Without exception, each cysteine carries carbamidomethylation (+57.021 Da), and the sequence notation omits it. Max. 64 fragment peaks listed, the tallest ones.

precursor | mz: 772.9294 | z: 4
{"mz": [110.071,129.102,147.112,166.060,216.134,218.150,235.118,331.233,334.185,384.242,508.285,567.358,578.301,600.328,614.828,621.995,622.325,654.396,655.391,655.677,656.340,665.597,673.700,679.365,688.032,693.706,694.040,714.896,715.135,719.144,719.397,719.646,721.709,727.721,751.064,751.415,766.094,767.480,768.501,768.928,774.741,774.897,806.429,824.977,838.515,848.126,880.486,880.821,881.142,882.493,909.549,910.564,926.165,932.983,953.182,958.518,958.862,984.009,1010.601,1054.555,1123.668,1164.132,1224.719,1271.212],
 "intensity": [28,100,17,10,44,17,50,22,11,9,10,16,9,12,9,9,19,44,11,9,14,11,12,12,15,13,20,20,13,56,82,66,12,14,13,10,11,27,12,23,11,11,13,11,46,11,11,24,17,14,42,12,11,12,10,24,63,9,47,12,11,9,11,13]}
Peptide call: SKPHVNVGTIGHVDHGKTTLTAAISHVLAK
Confidence: firm, 99%
PTMs: none
Formula: C136H226N42O40
Calculated mass: 3087.6942 Da
Precursor mass error: -1.8 ppm
Share of listed intensity explained: 64%
Backbone bonds with an ion: 15 of 29
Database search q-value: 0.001
Stretches of unproven order: S1-K2, V5-V7, G8-T18, H26-V27
Fragment annotation:
147.112	y1
218.150	y2
331.233	y3
567.358	y5
654.396	y6
767.480	y7
384.242	y7++
838.515	y8
909.549	y9
1010.601	y10
1123.668	y11
1224.719	y12
1164.132	y23++
880.486	y26+++
926.165	y27+++
958.518	y28+++
719.144	y28++++
216.134	b2
932.983	b18++
622.325	b18+++
693.706	b20+++
751.064	b22+++
774.741	b23+++
129.102	y1-H2O
508.285	b10-H2O++
334.185	internal-PHV
110.071	Imm-H
694.040	b20+++ isotope
719.397	y28++++ isotope
719.646	y28++++ 2nd isotope
880.821	y26+++ isotope

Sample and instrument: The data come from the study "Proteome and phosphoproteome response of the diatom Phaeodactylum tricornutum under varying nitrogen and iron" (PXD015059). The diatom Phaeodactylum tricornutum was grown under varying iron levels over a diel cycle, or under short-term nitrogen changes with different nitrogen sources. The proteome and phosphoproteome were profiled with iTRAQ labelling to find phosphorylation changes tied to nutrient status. Experimental condition: organism: Phaeodactylum tricornutum; material: cells. Proteins were proteolysed with trypsin. Note that the instrument was LTQ Orbitrap Velos.